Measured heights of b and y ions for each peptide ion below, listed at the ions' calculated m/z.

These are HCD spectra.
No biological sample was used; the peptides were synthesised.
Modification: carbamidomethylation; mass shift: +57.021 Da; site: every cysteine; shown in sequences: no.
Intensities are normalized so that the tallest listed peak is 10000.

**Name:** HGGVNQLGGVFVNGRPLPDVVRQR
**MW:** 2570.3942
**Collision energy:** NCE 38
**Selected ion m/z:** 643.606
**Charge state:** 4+
m/z|Int.|Annotation
175.12|4700|y1
195.09|7998|b2
233.11|500|b5(2+)
252.11|3000|b3
297.14|900|b6(2+)
303.18|800|y2
329.21|10000|y5(2+)
351.18|3601|b4
353.69|400|b7(2+)
382.20|500|b8(2+)
435.25|1000|y7(2+)
465.22|3501|b5
502.63|300|y13(3+)
540.32|1600|y9(2+)
551.65|1200|y14(3+)
584.67|500|y15(3+)
593.28|4600|b6
603.68|600|y16(3+)
622.69|1801|y17(3+)
646.88|500|y11(2+)
657.42|2000|y5
660.38|1400|y18(3+)
703.90|900|y12(2+)
706.36|700|b7
753.44|1500|y13(2+)
763.38|600|b8
820.41|1899|b9
826.97|3000|y14(2+)
869.50|700|y7
876.51|700|y15(2+)
900.49|500|b18(2+)
905.02|1400|y16(2+)
919.47|1000|b10
933.53|5200|y17(2+)
958.00|500|b19(2+)
990.07|1700|y18(2+)
1054.10|400|y19(2+)
1079.63|900|y9
1111.12|300|y20(2+)
END

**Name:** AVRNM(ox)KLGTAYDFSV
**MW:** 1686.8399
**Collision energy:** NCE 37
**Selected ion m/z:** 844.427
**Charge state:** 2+
m/z|Int.|Annotation
118.09|2197|y1
171.11|3186|b2
205.12|10000|y2
327.21|5054|b3
352.19|1318|y3
415.24|879|b7(2+)
441.26|3955|b4
443.75|1428|b8(2+)
494.27|2087|b9(2+)
529.79|989|b10(2+)
588.29|5933|b5
611.32|2087|b11(2+)
668.84|8682|b12(2+)
716.39|4724|b6
829.47|3955|b7
886.49|2307|b8
987.54|1648|b9
1058.58|2087|b10
1336.67|2417|b12
END

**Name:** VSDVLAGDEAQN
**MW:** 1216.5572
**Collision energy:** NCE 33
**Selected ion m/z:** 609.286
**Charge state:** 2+
m/z|Int.|Annotation
133.06|10000|y1
187.11|2400|b2
261.12|4700|y2
302.13|9302|b3
332.16|1899|y3
401.20|2900|b4
461.20|700|y4
514.29|1899|b5
585.32|1200|b6
633.25|700|y6
642.35|400|b7
704.28|1100|y7
757.37|600|b8
817.37|1899|y8
886.42|1000|b9
957.45|600|b10
END

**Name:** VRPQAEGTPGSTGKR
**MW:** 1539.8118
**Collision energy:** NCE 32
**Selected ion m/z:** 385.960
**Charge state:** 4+
m/z|Int.|Annotation
175.12|1700|y1
231.15|200|y4(2+)
234.80|800|y7(3+)
241.15|200|b4(2+)
256.18|2500|b2
274.66|300|y5(2+)
276.67|400|b5(2+)
303.17|800|y6(2+)
303.21|200|y2
341.19|200|b6(2+)
351.70|10000|y7(2+)
353.23|500|b3
360.24|1000|y3
402.22|400|y8(2+)
430.73|100|y9(2+)
461.28|1300|y4
481.29|2900|b4
495.25|100|y10(2+)
548.32|2000|y5
552.33|1801|b5
605.34|6001|y6
681.37|400|b6
702.39|4600|y7
738.39|400|b7
860.46|200|y9
END

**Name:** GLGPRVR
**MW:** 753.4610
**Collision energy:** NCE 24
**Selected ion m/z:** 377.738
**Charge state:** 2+
m/z|Int.|Annotation
171.11|8110|b2
175.12|10000|y1
228.13|2162|b3
264.17|2703|y4(2+)
274.19|1351|y2
292.68|7568|y5(2+)
349.23|2433|y6(2+)
430.29|270|y3
481.29|2433|b5
527.34|1351|y4
580.36|4324|b6
584.36|4055|y5
END